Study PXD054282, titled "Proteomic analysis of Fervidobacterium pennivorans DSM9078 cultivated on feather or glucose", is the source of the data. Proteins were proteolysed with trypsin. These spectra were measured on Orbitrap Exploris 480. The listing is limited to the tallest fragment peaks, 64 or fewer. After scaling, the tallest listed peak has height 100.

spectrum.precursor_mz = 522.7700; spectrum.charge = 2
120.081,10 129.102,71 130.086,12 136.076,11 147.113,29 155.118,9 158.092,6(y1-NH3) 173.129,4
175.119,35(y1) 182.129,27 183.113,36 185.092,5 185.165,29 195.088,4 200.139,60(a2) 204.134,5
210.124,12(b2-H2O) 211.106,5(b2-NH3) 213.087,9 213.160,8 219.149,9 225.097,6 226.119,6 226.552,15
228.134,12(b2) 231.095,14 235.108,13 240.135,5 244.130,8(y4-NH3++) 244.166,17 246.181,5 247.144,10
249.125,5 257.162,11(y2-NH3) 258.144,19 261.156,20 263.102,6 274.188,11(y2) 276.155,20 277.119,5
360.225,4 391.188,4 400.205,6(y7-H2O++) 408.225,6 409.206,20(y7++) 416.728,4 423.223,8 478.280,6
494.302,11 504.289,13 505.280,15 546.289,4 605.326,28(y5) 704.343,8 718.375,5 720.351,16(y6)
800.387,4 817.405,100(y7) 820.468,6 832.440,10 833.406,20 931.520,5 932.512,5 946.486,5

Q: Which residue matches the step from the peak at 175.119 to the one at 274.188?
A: That is a gap of 99.069, so it matches valine (V) (residue mass 99.068).

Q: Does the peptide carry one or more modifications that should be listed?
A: No.

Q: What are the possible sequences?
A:
  QVPDTTEVR, 0.99

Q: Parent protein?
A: Electron transfer flavoprotein, beta subunit (Ferpe_1161, H9UCL7), residues 11 to 19.

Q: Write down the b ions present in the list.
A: b2.

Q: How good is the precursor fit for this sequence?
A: Theory gives m/z 522.7696; the error is then +0.7 ppm.

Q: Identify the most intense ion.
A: The peak at m/z 817.405 is y7: the last 7 residues (PDTTEVR), charge 1+.